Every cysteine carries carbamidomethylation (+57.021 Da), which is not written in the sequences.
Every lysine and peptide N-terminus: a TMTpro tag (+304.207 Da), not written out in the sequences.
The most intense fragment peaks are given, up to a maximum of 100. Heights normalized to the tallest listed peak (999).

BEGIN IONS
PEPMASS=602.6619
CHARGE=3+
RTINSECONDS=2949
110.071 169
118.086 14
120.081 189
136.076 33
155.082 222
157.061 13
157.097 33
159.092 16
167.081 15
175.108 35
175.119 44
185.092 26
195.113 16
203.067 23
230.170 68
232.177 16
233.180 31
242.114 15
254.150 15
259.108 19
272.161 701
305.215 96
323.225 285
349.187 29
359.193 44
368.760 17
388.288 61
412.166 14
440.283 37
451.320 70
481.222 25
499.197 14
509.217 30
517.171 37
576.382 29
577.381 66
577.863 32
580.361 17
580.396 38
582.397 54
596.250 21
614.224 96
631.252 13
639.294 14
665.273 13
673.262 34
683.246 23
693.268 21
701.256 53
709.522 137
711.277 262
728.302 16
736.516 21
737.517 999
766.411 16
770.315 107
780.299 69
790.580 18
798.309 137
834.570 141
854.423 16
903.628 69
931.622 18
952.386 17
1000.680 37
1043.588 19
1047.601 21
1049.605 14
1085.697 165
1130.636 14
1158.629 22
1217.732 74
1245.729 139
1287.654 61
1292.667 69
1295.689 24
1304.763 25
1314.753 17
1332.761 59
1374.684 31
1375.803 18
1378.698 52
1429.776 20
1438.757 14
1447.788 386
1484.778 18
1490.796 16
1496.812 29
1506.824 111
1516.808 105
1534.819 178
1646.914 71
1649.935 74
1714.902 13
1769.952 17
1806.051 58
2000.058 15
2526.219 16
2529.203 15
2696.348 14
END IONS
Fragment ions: 118.086 y1 +V, 175.108 y2 +G, 272.161 y3 +P, 359.193 y4 +S, 737.517 b1 +K, 834.570 b2 +P, 931.622 b3 +P, 1085.697 b5 +PG, 1245.729 b6 +C, 1332.761 b7 +S, 1447.788 b8 +D, 1534.819 b9 +S, 157.097 y2-H2O, 254.150 y3-H2O, 1314.753 b7-H2O, 1429.776 b8-H2O, 1516.808 b9-H2O, 709.522 a1, 903.628 a3, 1217.732 a6, 1304.763 a7, 1506.824 a9, 155.082 PG internal, 167.081 SP-H2O internal, 185.092 SP internal, 195.113 PP internal, 203.067 SD internal, 242.114 SPG internal, 349.187 PPPG internal, 412.166 PPGC internal, 499.197 PPGCS internal, 509.217 PPPGC internal, 517.171 PGCSD internal, 596.250 PPPGCS internal, 614.224 PPGCSD internal, 305.215 tag ion
Assignment: KPPPGCSDSPGV
Certainty: secure, 99%
Not ruled out: none in contention
Molecular formula: C66[13C]14H130N16[15N]4O24S
Theoretical neutral mass: 1804.9639 Da
Explained intensity: 59%
Cleavages seen: 10 of 11
From protein: non-specific serine/threonine protein kinase (Mark4, A0A8I6A623)
Residues: 677-688
Organism: Rattus norvegicus
Order taken from the database: P4-G5

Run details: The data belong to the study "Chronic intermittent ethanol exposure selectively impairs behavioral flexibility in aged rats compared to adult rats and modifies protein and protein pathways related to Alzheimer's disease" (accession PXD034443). Species sampled: Rattus norvegicus. Sample conditions: material: hippocampus; time: young adult (8 weeks old at start); tmt mix: ethanol gavage and water gavage rats; fraction: 5. Proteins were proteolysed with trypsin. Acquisition was done on Q Exactive HF.